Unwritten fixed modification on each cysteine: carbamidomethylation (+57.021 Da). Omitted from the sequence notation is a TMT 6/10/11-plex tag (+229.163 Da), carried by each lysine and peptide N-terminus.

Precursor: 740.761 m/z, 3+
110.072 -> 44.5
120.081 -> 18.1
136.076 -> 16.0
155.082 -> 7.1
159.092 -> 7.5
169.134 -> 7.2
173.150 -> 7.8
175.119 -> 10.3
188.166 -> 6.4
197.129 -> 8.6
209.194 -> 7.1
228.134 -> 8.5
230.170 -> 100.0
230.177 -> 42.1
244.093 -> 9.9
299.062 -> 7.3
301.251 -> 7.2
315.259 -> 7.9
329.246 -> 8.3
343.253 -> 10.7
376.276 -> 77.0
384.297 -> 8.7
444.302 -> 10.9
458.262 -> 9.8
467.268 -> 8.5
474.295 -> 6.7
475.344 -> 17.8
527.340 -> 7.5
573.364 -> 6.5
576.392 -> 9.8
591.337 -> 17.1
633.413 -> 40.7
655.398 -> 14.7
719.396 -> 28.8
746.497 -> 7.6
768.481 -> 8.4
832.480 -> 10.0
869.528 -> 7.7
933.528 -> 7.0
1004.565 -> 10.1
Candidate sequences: {"LTM[Oxidation]QITALNENLGTVK": 0.99}
Modifications: oxidation on M3
Calculated monoisotopic mass: 2219.2601 Da
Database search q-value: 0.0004
Residues whose order the peaks leave open: L8-N11
Fragment matches: tag ion = 230.170, a1 = 315.259, b1 = 343.253, y1 = 376.276, b2 = 444.302, y2 = 475.344, b3-CH4SO = 527.340, y3 = 576.392, b3 = 591.337, y4 = 633.413, b4-CH4SO = 655.398, b4 = 719.396, y5 = 746.497, b5-CH4SO = 768.481, b5 = 832.480, b6-CH4SO = 869.528, b6 = 933.528, b7 = 1004.565

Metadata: The sample under study is from Homo sapiens. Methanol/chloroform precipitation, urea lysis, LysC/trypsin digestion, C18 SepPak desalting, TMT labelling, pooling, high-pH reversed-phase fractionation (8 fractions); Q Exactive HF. The sample: run type: fraction series; material: cells; fraction: 7. Digestion protease: trypsin. Which instrument and fragmentation? Q Exactive HF and HCD.